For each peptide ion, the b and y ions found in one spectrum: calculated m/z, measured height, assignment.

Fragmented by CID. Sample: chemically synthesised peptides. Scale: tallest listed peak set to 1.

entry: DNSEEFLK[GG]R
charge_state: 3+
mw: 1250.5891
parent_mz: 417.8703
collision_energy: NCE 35
moz: [511.767, 339.208, 403.730, 230.077, 265.674, 530.341, 175.119, 468.251, 209.132, 568.788, 575.194, 317.109, 677.409, 722.263, 446.152, 539.246, 806.452, 417.257]
rel: [1.00, 0.33, 0.32, 0.19, 0.17, 0.17, 0.13, 0.11, 0.10, 0.09, 0.07, 0.06, 0.04, 0.04, 0.02, 0.02, 0.02, 0.01]
ion: ["y7^2+", "y4^2+", "y5^2+", "b2", "y3^2+", "y3", "y1", "y6^2+", "y2^2+", "y8^2+", "b5", "b3", "y4", "b6", "b4", "b8^2+", "y5", "y2"]

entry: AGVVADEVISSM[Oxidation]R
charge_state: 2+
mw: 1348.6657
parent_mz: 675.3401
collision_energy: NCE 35
moz: [496.218, 854.462, 609.302, 409.186, 741.378, 1023.478, 952.440, 941.494, 708.371, 837.413, 642.309, 398.240, 561.777, 327.203, 1122.546, 513.267, 228.134, 322.154, 611.311, 1028.526, 1175.561, 639.822]
rel: [1.00, 0.68, 0.49, 0.35, 0.35, 0.35, 0.33, 0.23, 0.19, 0.15, 0.14, 0.09, 0.09, 0.08, 0.08, 0.07, 0.05, 0.05, 0.03, 0.02, 0.02, 0.01]
ion: ["y4", "b9", "y5", "y3", "b8", "y9", "y8", "b10", "y6", "y7", "b7", "b5", "y10^2+", "b4", "y10", "b6", "b3", "y2", "y11^2+", "b11", "b12", "y12^2+"]

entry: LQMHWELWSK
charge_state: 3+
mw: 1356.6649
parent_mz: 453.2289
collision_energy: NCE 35
moz: [558.768, 622.798, 242.150, 848.430, 493.248, 424.719, 533.308, 510.249, 662.351, 413.189, 420.224, 606.287]
rel: [1.00, 0.21, 0.10, 0.06, 0.05, 0.04, 0.04, 0.03, 0.03, 0.02, 0.02, 0.01]
ion: ["y8^2+", "y9^2+", "b2", "y6", "y7^2+", "y6^2+", "y4", "b4", "y5", "b6^2+", "y3", "b9^2+"]

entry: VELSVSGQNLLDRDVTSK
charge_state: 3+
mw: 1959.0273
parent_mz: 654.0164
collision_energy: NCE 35
moz: [866.465, 716.873, 809.923, 229.118, 766.407, 673.357, 930.987, 342.202, 528.303, 429.234, 644.846, 580.817, 615.335]
rel: [1.00, 0.22, 0.21, 0.09, 0.08, 0.07, 0.06, 0.03, 0.03, 0.02, 0.02, 0.01, 0.01]
ion: ["y16^2+", "y13^2+", "y15^2+", "b2", "y14^2+", "y12^2+", "y17^2+", "b3", "b5", "b4", "y11^2+", "y10^2+", "b6"]

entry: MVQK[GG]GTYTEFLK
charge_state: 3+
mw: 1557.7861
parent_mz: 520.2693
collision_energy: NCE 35
moz: [664.846, 714.380, 637.356, 231.116, 800.419, 601.313, 400.713, 359.175, 512.250, 536.308, 380.195, 706.848, 461.726, 451.237, 600.817, 658.334, 407.265, 759.382, 301.160, 479.748, 901.467, 204.136, 329.671, 650.306, 958.488, 260.197, 319.181, 922.445, 576.771]
rel: [1.00, 0.49, 0.32, 0.30, 0.26, 0.23, 0.19, 0.17, 0.16, 0.14, 0.13, 0.13, 0.12, 0.10, 0.08, 0.08, 0.07, 0.06, 0.05, 0.05, 0.04, 0.03, 0.03, 0.03, 0.03, 0.02, 0.02, 0.02, 0.01]
ion: ["y10^2+", "y11^2+", "y5", "b2", "y6", "b4", "y6^2+", "b3", "b8^2+", "y4", "b6^2+", "b11^2+", "b7^2+", "y7^2+", "y9^2+", "b5", "y3", "b6", "b4^2+", "y8^2+", "y7", "y3^2+", "b5^2+", "b10^2+", "y8", "y2", "y5^2+", "b7", "b9^2+"]

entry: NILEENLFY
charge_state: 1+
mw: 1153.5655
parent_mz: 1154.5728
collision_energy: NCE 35
moz: [973.499, 826.430, 713.346, 599.304, 927.446, 685.319, 814.362, 470.261, 556.277]
rel: [1.00, 0.94, 0.16, 0.13, 0.08, 0.05, 0.05, 0.04, 0.01]
ion: ["b8", "b7", "b6", "b5", "y7", "y5", "y6", "b4", "y4"]

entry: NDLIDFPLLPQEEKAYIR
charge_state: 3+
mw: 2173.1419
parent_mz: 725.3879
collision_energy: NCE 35
moz: [859.959, 916.501, 802.446, 343.161, 973.043, 456.245, 567.301, 1133.595, 571.272, 623.843, 230.077, 718.341, 325.703, 680.385, 1036.542, 1041.562, 650.398, 908.484]
rel: [1.00, 0.74, 0.23, 0.21, 0.14, 0.09, 0.07, 0.05, 0.04, 0.04, 0.03, 0.03, 0.02, 0.02, 0.02, 0.02, 0.01, 0.01]
ion: ["y14^2+", "y15^2+", "y13^2+", "b3", "y16^2+", "b4", "y9^2+", "y9", "b5", "y10^2+", "b2", "b6", "y5^2+", "y11^2+", "y8", "b9", "y5", "y7"]

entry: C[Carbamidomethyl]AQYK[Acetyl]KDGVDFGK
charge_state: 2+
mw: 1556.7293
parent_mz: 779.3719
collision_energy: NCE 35
moz: [1207.541, 351.203, 622.320, 865.441, 936.424, 737.346, 1198.610, 1035.547, 693.302, 466.230, 360.134, 1092.514, 663.838, 1354.610, 699.357, 523.197, 1326.669, 1411.631, 565.298, 604.274, 599.809, 993.446, 706.319, 821.397, 232.075, 411.202, 518.277, 468.716, 497.227, 546.761, 677.808]
rel: [1.00, 0.80, 0.71, 0.58, 0.56, 0.53, 0.53, 0.48, 0.31, 0.30, 0.28, 0.28, 0.22, 0.21, 0.15, 0.14, 0.08, 0.08, 0.07, 0.06, 0.05, 0.05, 0.04, 0.04, 0.03, 0.03, 0.03, 0.02, 0.02, 0.02, 0.02]
ion: ["b10", "y3", "y6", "y8", "b7", "y7", "y10", "y9", "b5", "y4", "b3", "b9", "y11^2+", "b11", "y12^2+", "b4", "y11", "b12", "y5", "b10^2+", "y10^2+", "b8", "b12^2+", "b6", "b2", "b6^2+", "y9^2+", "b7^2+", "b8^2+", "b9^2+", "b11^2+"]